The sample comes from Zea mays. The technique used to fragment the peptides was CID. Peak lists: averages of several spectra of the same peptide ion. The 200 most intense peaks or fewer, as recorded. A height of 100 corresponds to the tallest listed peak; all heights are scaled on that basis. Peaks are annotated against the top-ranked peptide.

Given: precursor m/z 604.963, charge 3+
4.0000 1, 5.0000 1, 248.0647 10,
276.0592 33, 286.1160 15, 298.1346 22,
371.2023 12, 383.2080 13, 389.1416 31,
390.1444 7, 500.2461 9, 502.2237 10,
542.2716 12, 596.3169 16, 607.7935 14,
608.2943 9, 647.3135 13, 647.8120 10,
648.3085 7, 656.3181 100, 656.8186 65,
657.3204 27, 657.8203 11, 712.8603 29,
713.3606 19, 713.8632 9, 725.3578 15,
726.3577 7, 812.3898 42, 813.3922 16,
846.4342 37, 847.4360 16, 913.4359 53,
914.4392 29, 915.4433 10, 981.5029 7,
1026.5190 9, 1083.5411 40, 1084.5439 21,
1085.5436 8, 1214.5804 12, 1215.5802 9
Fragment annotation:
  383.2080 y3
  596.3169 y5
  725.3578 y6
  812.3898 y7
  913.4359 y8
  1026.5190 y9
  1083.5411 y10
  542.2716 y10(2+)
  1214.5804 y11
  607.7935 y11(2+)
  656.3181 y12(2+)
  712.8603 y13(2+)
  276.0592 b2
  389.1416 b3
  502.2237 b4
  647.3135 y12-H2O(2+)
  248.0647 a2
  286.1160 PMG internal
  500.2461 PMGLT internal
  390.1444 b3 M+1
  608.2943 y11(2+) M+1
  647.8120 y12-H2O(2+) M+1
  648.3085 y12-H2O(2+) M+2
  656.8186 y12(2+) M+1
  657.3204 y12(2+) M+2
  657.8203 y12(2+) M+3
  713.3606 y13(2+) M+1
  713.8632 y13(2+) M+2
  726.3577 y6 M+1
  813.3922 y7 M+1
  914.4392 y8 M+1
  915.4433 y8 M+2
  1084.5439 y10 M+1
  1085.5436 y10 M+2
  1215.5802 y11 M+1
Putative peptide: DC[Carbamidomethyl]LLPMGLTSENVAHR
Probability correct: 0.99
Lower-ranked matches: none in contention
PTMs: carbamidomethylation on C2
Calculated monoisotopic mass: 1811.8658 Da
Intensity explained: 89%
Residues whose order the peaks leave open: D1-C2, N12-V13, A14-R16